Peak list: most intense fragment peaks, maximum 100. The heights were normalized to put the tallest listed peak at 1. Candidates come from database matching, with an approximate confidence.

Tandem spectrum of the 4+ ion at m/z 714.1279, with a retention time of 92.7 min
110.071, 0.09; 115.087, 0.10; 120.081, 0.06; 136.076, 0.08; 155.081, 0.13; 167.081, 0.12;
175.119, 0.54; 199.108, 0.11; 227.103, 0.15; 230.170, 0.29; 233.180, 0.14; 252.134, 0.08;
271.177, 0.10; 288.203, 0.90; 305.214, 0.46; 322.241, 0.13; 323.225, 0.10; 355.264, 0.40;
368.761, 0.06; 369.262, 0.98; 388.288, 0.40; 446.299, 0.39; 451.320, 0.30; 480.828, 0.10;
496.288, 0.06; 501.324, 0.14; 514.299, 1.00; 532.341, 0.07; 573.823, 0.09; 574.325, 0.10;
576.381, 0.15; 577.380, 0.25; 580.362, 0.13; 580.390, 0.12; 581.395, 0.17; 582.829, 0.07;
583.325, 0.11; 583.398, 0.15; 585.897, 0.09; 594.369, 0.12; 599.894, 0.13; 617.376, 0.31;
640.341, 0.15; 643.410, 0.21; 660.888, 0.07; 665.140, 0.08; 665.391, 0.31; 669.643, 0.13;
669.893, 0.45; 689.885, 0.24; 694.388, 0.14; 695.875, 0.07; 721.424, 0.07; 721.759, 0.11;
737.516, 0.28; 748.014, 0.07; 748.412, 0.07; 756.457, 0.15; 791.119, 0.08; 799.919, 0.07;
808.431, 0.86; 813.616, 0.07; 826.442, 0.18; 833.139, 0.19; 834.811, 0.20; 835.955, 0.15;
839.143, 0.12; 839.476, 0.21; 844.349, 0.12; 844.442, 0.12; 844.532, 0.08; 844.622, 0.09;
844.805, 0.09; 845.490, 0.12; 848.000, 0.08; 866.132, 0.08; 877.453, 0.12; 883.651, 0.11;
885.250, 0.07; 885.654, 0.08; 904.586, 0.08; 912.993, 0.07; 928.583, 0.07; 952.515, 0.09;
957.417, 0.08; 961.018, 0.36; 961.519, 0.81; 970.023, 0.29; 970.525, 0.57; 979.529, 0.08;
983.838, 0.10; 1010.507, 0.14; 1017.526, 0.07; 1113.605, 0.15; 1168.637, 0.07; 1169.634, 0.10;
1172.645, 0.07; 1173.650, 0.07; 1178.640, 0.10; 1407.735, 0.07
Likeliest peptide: [+304.2071]-K[+304.2071]PGPPLSPEIRS[+79.9663]PAGS[+79.9663]PELR
Chance of being right: 70%
Other possibilities: [+304.2071]-K[+304.2071]PGPPLS[+79.9663]PEIRSPAGS[+79.9663]PELR - 25%
The site of the modification is ambiguous.
Protein: Chromosome alignment-maintaining phosphoprotein 1 (CHAMP1, Q96JM3)
Location: 421-440
Species: Homo sapiens
Measured neutral mass: 2852.482 Da
Peaks accounted for for the leading candidate: 175.119 -> y1; 288.203 -> y2; 514.299 -> y4; 737.516 -> b1; 369.262 -> b1(2+); 446.299 -> b3(2+); 599.894 -> b6(2+); 643.410 -> b7(2+); 756.457 -> b9(2+); 594.369 -> b11(3+); 271.177 -> y2-NH3; 496.288 -> y4-H2O; 583.325 -> y5-H3PO4; 640.341 -> y6-H3PO4; 808.431 -> y8-H3PO4; 252.134 -> PGP internal; 305.214 -> tag ion

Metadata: organism=Homo sapiens. Sample conditions: material: cortical organoids. Enzymatic digestion was performed using trypsin. Measured on Orbitrap Fusion Lumos (HCD).